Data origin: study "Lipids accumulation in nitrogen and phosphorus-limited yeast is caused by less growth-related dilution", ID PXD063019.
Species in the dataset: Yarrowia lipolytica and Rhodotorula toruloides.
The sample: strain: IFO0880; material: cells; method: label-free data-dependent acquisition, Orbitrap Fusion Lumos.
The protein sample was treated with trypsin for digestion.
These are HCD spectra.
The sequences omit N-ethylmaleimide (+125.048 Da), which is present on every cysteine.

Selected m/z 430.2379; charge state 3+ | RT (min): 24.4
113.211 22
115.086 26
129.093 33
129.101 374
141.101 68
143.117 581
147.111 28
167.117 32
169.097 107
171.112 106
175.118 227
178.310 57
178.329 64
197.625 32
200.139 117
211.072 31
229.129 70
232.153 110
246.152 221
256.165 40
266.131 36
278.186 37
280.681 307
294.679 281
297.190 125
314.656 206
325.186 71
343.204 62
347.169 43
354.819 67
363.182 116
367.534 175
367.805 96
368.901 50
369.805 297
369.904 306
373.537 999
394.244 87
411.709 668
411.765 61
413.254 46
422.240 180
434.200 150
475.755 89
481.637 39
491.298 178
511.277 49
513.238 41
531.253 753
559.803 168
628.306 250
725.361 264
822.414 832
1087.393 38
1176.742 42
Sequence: GLPAKPPPPSGDR
How sure: secure
Mods: none
Elemental formula: C57H93N17O17
Theoretical neutral mass: 1287.6935 Da
Explained intensity: 66%
Neutral mass: 1287.692 Da
Order not fixed by the main ion series: G1-L2, G11-D12
Annotated peaks: int. PA-CO at 141.101; a2 at 143.117; int. PA at 169.097; b2 at 171.112; y1 at 175.118; int. AK at 200.139; y5^2 at 266.131; int. PAK at 297.190; y6^2 at 314.656; y3 at 347.169; y7^2 at 363.182; y11^3 at 373.537; int. PAKP at 394.244; y8^2 at 411.709; y4 at 434.200; y9^2 at 475.755; int. PAKPP at 491.298; y10^2 at 511.277; y5-H2O at 513.238; y5 at 531.253; y11^2 at 559.803; y6 at 628.306; y7 at 725.361; y8 at 822.414